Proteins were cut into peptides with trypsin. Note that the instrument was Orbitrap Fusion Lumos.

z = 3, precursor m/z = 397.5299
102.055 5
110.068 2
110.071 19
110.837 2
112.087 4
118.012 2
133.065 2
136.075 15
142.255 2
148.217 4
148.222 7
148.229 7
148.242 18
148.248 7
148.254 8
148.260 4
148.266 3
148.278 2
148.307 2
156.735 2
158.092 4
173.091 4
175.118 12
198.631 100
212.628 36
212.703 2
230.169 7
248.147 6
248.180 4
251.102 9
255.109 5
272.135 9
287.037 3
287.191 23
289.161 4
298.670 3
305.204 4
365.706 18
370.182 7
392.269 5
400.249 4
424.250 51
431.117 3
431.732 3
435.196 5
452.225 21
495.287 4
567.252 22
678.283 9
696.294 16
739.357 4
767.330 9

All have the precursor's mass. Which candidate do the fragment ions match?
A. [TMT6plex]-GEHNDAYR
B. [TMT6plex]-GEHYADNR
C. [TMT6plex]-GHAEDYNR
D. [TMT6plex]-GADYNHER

Answer: C

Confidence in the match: 99%
Peak labels: 175.118 y1 | 289.161 y2 | 452.225 y3 | 567.252 y4 | 696.294 y5 | 767.330 y6 | 287.191 b1 | 424.250 b2 | 212.628 b2++ | 495.287 b3 | 248.147 b3++ | 739.357 b5 | 370.182 b5++ | 158.092 y1-NH3 | 272.135 y2-NH3 | 435.196 y3-NH3 | 678.283 y5-H2O | 102.055 imm(E) | 110.071 imm(H) | 112.087 imm(R-NH3) | 136.075 imm(Y) | 230.169 cleaved tag